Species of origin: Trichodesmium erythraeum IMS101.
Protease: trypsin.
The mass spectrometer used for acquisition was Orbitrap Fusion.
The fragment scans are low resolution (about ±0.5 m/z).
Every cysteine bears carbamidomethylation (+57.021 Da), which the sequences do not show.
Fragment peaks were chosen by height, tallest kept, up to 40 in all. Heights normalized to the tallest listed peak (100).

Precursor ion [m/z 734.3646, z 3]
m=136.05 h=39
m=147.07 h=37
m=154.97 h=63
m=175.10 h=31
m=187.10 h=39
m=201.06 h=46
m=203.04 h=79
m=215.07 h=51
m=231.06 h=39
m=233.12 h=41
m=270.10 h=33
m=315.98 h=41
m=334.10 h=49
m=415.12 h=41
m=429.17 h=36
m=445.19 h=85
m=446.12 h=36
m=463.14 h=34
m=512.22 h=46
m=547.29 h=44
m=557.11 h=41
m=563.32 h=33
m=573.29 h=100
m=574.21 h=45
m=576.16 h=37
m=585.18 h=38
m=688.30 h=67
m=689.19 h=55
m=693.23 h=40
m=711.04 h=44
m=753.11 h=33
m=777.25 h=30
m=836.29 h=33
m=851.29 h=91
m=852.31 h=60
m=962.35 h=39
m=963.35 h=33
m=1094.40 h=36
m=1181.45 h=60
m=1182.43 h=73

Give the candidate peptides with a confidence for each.
VMSDIFITLSDQYDQGQIK
Match confidence: secure
Alternatives: none

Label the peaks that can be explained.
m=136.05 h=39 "immonium Y"
m=147.07 h=37 "y1"
m=154.97 h=63 "none"
m=175.10 h=31 "none"
m=187.10 h=39 "none"
m=201.06 h=46 "none"
m=203.04 h=79 "a2"
m=215.07 h=51 "none"
m=231.06 h=39 "b2"
m=233.12 h=41 "none"
m=270.10 h=33 "none"
m=315.98 h=41 "none"
m=334.10 h=49 "none"
m=415.12 h=41 "b4-H2O"
m=429.17 h=36 "none"
m=445.19 h=85 "y4"
m=446.12 h=36 "none"
m=463.14 h=34 "none"
m=512.22 h=46 "none"
m=547.29 h=44 "none"
m=557.11 h=41 "none"
m=563.32 h=33 "none"
m=573.29 h=100 "y5"
m=574.21 h=45 "y5 iso1"
m=576.16 h=37 "none"
m=585.18 h=38 "none"
m=688.30 h=67 "y6"
m=689.19 h=55 "none"
m=693.23 h=40 "b6"
m=711.04 h=44 "none"
m=753.11 h=33 "none"
m=777.25 h=30 "none"
m=836.29 h=33 "none"
m=851.29 h=91 "y7"
m=852.31 h=60 "y7 iso1"
m=962.35 h=39 "b17-H2O 2+ or y8-NH3"
m=963.35 h=33 "none"
m=1094.40 h=36 "y9"
m=1181.45 h=60 "y10"
m=1182.43 h=73 "none"

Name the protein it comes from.
CO2 hydration protein (Tery_0347, Q119K6), residues 168 to 186.

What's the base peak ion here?
The identity of the m/z 573.29 peak is y5: the last 5 residues (QGQIK), charge 1+.

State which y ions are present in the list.
y1, y4, y5, y6, y7, y9 and y10.

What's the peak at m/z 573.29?
m/z 573.29 is y5: the last 5 residues (QGQIK), charge 1+.